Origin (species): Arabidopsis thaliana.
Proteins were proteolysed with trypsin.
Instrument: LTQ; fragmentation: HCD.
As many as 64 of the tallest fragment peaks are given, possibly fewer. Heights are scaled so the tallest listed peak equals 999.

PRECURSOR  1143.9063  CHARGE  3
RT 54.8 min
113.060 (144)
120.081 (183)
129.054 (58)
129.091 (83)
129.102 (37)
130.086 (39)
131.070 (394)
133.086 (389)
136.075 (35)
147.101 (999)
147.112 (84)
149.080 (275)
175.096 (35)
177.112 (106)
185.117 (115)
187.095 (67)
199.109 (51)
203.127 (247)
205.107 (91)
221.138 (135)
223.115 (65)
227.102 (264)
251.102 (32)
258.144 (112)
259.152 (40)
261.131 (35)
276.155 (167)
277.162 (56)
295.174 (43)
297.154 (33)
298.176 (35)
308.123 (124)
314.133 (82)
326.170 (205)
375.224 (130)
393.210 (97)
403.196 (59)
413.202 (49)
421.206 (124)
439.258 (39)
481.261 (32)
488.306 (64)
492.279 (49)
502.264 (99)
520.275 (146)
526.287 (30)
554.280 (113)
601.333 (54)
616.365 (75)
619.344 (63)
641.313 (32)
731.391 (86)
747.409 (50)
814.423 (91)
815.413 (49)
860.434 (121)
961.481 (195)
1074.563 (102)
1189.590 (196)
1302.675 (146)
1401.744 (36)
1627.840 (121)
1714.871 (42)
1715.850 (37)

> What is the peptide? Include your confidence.
1. SYGLVVQSVYDNGSVFSPEVLDLTEDQLVEK - firm, 99%

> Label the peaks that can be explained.
120.081: imm. F
129.102: y1-H2O
130.086: y1-NH3
136.075: imm. Y
147.112: y1
251.102: b2
258.144: y2-H2O
276.155: y2
308.123: b3
314.133: internal-SPE
326.170: internal-PEV
375.224: y3
393.210: a4
403.196: b4-H2O
413.202: internal-SPEV
421.206: b4
488.306: y4
492.279: a5
502.264: b5-H2O
520.275: b5
554.280: internal-PEVLD
601.333: b6-H2O
616.365: y5
619.344: b6
731.391: y6
747.409: b7
814.423: y14 2+
860.434: y7
961.481: y8
1074.563: y9
1189.590: y10
1302.675: y11
1401.744: y12
1627.840: y14
1714.871: y15

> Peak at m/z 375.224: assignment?
Peak at m/z 375.224, assigned y3: the last 3 residues (VEK), charge 1+.

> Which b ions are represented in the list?
b2, b3, b4, b5, b6 and b7.

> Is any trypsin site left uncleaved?
None present.

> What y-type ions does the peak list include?
y1, y2, y3, y4, y5, y6, y7, y8, y9, y10, y11, y12, y14 and y15.